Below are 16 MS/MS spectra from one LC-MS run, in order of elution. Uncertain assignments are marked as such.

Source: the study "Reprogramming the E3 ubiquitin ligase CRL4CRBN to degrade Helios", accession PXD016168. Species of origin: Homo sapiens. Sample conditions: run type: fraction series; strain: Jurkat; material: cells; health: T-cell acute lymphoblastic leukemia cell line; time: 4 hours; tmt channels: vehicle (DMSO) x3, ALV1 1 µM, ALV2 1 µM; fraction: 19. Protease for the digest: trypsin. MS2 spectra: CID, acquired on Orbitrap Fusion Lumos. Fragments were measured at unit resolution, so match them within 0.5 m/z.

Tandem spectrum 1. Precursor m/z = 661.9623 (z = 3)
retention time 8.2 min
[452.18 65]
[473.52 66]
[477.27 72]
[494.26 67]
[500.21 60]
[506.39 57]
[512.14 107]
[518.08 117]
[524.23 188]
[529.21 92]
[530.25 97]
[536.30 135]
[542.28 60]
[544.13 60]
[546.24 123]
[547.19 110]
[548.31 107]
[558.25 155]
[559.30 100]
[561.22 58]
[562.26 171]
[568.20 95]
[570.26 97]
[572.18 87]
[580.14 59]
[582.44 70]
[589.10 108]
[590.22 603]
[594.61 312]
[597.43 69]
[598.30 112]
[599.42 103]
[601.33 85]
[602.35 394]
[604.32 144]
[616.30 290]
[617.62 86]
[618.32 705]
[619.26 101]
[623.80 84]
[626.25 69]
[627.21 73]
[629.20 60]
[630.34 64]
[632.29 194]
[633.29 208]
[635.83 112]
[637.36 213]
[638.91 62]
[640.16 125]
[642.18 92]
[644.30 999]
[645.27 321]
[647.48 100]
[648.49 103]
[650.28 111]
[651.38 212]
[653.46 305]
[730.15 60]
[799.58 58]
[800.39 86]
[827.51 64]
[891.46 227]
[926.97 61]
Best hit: unidentified

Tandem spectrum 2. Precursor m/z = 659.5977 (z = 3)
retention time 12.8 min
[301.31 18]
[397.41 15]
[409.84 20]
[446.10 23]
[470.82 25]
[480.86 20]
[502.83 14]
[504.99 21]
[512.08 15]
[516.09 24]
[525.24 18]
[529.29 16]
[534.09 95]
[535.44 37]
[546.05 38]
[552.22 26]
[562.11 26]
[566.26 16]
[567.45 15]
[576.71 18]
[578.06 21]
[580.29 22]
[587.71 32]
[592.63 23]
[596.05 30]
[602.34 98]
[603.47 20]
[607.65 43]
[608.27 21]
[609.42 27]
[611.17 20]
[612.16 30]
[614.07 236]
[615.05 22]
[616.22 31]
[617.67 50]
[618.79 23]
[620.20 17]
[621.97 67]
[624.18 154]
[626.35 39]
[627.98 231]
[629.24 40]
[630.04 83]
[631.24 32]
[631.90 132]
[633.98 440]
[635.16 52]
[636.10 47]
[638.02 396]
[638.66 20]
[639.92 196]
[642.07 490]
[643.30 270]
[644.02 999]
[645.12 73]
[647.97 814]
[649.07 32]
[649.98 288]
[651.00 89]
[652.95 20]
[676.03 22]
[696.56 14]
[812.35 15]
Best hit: unassigned

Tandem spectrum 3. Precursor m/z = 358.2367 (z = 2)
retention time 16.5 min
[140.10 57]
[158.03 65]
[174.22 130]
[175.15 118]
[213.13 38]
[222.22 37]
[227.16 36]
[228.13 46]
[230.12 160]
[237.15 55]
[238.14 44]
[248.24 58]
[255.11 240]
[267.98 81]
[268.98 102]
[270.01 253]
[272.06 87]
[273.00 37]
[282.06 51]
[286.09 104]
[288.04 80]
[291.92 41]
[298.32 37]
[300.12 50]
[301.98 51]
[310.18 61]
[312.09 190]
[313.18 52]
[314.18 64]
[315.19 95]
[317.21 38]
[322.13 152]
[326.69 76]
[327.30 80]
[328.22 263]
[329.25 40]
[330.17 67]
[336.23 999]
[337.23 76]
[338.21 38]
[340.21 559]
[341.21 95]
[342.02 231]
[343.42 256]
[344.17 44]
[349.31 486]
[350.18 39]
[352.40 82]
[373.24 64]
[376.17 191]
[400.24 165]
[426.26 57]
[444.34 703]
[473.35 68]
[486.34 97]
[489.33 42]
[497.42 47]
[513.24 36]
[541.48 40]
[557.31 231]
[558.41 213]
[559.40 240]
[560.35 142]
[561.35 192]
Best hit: unassigned

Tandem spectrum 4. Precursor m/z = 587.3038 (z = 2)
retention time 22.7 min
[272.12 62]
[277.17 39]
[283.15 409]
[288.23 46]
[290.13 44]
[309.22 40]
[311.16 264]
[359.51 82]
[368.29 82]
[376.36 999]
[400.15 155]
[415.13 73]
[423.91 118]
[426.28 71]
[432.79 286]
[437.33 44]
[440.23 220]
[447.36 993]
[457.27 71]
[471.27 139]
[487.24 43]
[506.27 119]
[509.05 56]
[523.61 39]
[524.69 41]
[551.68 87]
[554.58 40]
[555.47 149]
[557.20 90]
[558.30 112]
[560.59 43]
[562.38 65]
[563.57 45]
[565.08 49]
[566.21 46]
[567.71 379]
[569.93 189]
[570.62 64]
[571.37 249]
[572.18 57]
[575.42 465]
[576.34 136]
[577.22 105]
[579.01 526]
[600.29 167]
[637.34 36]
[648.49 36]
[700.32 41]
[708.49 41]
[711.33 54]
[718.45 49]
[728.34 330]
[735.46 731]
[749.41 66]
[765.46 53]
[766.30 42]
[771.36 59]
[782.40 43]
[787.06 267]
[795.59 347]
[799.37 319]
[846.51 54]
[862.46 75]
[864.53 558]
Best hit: no confident match

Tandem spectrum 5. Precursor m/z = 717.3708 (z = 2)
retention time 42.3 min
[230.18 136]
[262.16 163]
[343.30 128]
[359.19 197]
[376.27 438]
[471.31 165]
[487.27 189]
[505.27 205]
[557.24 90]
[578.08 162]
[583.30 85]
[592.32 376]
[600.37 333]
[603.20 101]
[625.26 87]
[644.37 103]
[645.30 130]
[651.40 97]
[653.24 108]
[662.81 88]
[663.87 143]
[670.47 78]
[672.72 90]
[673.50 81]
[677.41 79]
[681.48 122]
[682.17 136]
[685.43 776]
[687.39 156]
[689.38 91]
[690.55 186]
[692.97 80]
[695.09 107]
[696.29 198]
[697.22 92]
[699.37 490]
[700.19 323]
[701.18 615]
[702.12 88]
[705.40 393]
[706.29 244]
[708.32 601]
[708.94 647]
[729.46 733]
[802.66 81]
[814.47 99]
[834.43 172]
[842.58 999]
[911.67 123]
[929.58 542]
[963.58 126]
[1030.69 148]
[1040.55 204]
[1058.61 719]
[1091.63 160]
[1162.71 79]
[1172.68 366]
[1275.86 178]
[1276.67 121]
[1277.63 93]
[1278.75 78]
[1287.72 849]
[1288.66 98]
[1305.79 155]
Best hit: no reliable match

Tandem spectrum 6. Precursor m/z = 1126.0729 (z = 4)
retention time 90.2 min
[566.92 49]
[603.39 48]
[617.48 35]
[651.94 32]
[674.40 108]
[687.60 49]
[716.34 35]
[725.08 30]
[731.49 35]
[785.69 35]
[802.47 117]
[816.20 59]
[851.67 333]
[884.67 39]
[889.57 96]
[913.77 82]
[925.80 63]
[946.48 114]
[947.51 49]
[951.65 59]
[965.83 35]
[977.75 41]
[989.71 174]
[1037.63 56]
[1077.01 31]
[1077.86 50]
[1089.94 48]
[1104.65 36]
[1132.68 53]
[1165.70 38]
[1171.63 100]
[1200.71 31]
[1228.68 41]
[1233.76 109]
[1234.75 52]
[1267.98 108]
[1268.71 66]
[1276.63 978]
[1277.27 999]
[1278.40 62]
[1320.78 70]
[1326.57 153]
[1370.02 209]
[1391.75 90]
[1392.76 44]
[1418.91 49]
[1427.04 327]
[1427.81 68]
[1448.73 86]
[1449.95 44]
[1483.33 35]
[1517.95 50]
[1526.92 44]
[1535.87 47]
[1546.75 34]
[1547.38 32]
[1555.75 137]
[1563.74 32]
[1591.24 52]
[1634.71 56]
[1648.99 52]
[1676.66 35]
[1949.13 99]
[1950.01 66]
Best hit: no reliable match

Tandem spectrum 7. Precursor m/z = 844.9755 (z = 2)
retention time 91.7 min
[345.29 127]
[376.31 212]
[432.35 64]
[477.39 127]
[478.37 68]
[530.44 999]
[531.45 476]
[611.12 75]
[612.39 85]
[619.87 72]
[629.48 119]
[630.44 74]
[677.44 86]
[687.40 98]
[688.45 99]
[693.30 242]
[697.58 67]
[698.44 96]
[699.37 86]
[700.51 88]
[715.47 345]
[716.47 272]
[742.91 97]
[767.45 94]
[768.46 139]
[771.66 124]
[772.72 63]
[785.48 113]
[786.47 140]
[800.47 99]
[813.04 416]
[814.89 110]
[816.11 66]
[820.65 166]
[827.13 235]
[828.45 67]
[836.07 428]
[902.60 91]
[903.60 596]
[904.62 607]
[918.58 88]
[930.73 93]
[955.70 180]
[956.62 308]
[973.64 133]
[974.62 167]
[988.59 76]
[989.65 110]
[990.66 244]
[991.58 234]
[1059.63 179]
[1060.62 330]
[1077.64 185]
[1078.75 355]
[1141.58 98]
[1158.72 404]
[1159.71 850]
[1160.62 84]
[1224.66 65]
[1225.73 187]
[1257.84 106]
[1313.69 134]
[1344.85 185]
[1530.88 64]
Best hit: unidentified

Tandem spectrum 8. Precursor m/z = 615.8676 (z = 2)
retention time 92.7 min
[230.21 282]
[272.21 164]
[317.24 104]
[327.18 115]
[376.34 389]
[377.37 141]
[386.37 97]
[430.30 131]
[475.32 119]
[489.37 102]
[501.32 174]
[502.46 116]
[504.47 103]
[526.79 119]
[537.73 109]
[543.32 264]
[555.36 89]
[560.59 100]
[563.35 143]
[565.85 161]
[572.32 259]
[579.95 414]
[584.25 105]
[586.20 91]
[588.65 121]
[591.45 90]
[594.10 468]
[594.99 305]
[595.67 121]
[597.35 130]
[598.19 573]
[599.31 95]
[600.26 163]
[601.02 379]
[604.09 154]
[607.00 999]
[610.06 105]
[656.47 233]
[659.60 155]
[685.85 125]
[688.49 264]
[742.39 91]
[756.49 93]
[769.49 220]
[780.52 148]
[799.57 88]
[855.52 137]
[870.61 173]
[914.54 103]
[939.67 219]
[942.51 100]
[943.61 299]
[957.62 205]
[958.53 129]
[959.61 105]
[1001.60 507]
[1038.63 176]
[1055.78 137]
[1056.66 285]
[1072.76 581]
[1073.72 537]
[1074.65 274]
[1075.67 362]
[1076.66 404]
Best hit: unidentified

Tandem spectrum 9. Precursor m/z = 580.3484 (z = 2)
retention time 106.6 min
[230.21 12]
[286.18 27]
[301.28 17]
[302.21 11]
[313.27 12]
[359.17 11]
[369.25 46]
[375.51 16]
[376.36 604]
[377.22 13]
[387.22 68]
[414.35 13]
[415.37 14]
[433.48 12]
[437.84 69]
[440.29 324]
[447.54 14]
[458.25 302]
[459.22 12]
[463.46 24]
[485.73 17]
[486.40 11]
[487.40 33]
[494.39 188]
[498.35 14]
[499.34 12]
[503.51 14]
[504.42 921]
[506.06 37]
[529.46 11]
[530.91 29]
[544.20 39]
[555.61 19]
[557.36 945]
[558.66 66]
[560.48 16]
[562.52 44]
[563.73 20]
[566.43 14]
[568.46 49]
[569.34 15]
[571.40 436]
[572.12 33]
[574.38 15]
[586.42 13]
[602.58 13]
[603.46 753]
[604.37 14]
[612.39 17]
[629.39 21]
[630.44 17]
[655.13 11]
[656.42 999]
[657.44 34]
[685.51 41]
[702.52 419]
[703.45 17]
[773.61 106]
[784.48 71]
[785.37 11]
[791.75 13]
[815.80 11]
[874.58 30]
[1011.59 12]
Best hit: no confident match

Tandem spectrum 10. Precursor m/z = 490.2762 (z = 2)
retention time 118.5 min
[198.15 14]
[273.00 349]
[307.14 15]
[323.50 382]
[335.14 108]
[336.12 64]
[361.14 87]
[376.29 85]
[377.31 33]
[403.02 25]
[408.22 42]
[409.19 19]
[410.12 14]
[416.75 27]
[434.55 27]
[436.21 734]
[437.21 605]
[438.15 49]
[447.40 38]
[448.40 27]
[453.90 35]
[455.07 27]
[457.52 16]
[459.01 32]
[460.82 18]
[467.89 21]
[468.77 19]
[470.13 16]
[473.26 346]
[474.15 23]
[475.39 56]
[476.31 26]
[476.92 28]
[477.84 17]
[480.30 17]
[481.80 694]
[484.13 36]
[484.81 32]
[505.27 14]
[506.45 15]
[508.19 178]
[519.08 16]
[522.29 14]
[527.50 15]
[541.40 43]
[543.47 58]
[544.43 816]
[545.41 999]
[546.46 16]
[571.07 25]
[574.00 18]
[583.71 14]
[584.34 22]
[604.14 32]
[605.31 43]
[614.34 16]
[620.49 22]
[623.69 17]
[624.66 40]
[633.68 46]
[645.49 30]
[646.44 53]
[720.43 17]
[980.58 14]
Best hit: unidentified

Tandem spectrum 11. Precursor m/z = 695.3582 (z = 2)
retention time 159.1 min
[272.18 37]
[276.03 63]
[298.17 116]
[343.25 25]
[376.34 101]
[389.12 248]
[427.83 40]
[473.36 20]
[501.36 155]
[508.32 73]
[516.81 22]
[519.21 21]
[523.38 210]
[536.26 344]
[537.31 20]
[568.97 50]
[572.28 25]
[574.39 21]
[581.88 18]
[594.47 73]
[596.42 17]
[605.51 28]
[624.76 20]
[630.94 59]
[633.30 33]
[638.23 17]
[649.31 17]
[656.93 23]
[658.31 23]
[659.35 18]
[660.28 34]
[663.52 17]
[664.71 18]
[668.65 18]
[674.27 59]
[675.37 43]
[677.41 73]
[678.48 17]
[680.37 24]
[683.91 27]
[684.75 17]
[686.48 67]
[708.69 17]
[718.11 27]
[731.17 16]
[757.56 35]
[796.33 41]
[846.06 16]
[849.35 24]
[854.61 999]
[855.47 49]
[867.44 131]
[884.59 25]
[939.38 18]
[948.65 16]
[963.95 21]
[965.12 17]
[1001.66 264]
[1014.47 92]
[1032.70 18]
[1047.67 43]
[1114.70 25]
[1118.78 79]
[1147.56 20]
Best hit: unassigned

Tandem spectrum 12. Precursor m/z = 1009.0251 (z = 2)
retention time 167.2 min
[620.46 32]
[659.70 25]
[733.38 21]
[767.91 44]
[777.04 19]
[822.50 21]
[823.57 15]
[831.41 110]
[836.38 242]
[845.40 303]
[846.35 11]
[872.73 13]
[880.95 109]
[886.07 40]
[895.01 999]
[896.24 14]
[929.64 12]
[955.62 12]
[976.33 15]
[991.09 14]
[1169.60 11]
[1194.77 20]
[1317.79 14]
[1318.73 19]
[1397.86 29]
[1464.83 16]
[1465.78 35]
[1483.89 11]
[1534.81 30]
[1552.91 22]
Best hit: no confident match

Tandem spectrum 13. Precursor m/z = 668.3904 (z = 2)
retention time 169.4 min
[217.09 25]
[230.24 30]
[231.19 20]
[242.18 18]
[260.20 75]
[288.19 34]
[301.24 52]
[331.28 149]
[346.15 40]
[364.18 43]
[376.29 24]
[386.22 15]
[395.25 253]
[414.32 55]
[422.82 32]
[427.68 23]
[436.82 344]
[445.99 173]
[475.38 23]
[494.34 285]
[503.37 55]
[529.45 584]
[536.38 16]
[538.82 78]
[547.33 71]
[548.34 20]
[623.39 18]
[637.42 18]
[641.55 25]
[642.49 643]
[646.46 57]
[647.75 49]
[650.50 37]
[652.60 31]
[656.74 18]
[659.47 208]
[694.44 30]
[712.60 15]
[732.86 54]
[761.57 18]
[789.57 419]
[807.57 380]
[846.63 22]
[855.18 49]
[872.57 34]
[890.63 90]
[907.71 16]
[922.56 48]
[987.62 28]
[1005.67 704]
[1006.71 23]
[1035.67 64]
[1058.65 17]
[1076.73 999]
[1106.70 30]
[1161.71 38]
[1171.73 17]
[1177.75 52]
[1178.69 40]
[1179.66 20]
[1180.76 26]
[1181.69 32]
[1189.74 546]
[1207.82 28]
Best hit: [TMT6plex]-LWFLTDRR, 40%; or none of these, 60%
Fragment matches: 331.28 y(2) | 395.25 y(6)-H2O(2+) | 529.45 b(2) | 547.33 y(4) | 548.34 y(4) M+1 | 659.47 precursor-H2O(2+) | 789.57 b(4) | 807.57 y(6) | 872.57 b(5)-H2O | 890.63 b(5) | 987.62 b(6)-H2O | 1005.67 b(6) | 1006.71 b(6) M+1 | 1161.71 b(7)

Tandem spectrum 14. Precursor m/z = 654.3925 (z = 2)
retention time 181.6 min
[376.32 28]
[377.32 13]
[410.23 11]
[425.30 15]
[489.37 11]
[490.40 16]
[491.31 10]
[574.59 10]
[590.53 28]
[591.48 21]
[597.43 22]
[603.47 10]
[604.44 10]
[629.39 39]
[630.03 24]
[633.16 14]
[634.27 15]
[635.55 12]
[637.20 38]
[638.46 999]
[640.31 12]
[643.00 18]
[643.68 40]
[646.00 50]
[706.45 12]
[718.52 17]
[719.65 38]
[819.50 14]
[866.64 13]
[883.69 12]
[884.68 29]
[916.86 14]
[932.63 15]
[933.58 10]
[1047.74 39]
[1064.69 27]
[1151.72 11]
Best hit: no confident match

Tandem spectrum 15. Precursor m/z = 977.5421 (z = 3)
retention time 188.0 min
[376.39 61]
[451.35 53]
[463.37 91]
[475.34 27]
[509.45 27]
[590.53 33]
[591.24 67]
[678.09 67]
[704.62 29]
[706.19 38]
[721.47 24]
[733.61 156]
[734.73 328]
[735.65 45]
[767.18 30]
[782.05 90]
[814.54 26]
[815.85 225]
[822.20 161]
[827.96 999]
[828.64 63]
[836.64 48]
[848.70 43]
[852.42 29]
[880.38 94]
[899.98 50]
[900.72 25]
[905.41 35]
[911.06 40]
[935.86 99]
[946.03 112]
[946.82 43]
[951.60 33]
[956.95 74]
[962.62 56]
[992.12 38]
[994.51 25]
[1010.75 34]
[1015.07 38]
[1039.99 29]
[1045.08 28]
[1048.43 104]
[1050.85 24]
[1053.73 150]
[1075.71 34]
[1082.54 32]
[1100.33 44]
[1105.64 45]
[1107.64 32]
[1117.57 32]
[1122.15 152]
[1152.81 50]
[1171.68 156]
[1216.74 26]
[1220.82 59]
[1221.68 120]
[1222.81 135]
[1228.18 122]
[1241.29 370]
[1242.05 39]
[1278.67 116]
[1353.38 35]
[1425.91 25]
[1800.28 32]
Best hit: no peptide assigned

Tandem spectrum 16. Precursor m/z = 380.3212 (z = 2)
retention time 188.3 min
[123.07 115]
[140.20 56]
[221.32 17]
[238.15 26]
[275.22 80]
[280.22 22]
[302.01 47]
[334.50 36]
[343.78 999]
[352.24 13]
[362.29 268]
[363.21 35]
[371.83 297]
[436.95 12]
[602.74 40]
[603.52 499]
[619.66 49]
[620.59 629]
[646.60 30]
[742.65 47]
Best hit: unknown